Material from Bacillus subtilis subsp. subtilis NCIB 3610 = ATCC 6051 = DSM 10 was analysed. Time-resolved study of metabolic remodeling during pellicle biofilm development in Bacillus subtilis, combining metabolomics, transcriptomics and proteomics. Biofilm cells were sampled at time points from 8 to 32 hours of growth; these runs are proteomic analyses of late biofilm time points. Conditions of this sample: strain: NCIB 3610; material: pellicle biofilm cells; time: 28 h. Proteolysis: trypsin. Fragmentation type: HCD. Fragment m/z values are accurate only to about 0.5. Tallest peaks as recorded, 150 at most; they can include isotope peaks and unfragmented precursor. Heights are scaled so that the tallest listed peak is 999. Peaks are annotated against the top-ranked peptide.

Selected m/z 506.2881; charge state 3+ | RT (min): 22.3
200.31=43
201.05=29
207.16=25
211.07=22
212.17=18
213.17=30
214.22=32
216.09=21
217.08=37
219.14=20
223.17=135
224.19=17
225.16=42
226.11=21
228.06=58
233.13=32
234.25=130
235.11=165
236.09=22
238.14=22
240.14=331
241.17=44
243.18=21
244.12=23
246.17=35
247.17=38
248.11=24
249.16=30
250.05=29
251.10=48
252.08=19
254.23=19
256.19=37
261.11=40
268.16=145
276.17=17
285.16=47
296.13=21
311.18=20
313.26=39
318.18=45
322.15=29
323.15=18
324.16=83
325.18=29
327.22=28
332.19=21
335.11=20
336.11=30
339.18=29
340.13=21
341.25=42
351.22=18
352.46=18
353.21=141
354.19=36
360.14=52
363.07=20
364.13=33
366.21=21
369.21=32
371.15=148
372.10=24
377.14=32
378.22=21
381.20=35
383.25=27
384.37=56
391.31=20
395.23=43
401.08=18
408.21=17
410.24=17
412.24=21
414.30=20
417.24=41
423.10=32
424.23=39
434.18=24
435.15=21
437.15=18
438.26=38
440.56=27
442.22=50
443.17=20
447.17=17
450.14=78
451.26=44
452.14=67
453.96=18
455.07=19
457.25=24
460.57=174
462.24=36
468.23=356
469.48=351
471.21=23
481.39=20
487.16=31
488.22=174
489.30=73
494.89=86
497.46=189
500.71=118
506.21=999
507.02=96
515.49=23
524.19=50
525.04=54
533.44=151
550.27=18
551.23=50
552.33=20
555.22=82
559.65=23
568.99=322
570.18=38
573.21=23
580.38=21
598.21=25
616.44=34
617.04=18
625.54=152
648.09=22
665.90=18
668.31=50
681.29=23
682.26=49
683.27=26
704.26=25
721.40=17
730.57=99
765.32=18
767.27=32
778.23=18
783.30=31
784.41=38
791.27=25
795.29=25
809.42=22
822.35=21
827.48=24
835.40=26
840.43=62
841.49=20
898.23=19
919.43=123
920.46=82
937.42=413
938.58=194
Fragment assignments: 234.25 y(2); 371.15 y(3); 468.23 y(4); 285.16 y(5)²⁺; 682.26 y(6); 783.30 y(7); 840.43 y(8); 937.42 y(9); 533.44 y(10)²⁺; 568.99 y(11)²⁺; 625.54 y(12)²⁺; 730.57 y(14)²⁺; 268.16 b(3); 381.20 b(4); 452.14 b(5); 580.38 b(6); 835.40 b(9); 217.08 y(2)-NH3; 551.23 y(5)-H2O; 251.10 b(3)-NH3; 240.14 a(3); 353.21 y(3)-H2O or a(4); 372.10 y(3) isotope; 552.33 y(5)-H2O isotope; 683.27 y(6) isotope; 841.49 y(8) isotope; 938.58 y(9) isotope
Candidates, best first:
1) GQ(-nh3)VLAKPGTITPHSK (prob. 0.70)
Observed mass: 1515.842 Da